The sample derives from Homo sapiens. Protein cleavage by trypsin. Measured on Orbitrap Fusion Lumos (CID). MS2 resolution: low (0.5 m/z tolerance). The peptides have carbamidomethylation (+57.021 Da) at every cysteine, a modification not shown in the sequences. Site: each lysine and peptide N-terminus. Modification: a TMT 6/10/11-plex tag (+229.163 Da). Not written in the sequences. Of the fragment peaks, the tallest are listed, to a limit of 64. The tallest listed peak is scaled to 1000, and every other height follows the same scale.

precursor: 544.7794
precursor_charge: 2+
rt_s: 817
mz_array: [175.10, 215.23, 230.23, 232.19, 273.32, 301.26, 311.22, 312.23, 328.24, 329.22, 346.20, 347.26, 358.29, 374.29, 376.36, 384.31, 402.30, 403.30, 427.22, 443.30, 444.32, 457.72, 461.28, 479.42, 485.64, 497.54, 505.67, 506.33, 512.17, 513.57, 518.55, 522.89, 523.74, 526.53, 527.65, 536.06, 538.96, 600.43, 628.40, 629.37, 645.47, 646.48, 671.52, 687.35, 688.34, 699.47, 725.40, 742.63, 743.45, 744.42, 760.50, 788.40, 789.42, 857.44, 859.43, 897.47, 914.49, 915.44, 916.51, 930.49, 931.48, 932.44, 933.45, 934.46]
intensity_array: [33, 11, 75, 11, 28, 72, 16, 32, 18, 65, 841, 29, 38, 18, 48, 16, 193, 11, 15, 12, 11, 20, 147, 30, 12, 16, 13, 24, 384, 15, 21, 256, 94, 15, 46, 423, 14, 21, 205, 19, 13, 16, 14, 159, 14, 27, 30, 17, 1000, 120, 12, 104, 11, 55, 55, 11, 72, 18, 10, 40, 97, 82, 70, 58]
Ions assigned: y1 (175.10); y3 (346.20); y4 (461.28); y6 (687.35); y7 (788.40); b1 (301.26); b2 (402.30); b4 (628.40); b5 (743.45); b6 (857.44); b7 (914.49); y3-NH3 (329.22); b5-H2O (725.40); a1 (273.32); a4 (600.43); prec-H2O^2+ (536.06); b2 M+1 (403.30); b4 M+1 (629.37); y6 M+1 (688.34); b5 M+1 (744.42); y7 M+1 (789.42); b7 M+1 (915.44)
Putative IDs: {"ATPEDNGR": 0.99}
Formula: C41[13C]4H74N13[15N]O17
Theoretical neutral mass: 1087.5461 Da
Precursor error: -1.7 ppm
Matched intensity: 67%
Bond coverage: 6 of 7
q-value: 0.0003
Source protein: Intercellular adhesion molecule 1 (ICAM1, P05362)
Position in protein: 360-367
Precursor neutral mass: 1087.544 Da
Stretches of unproven order: P3-E4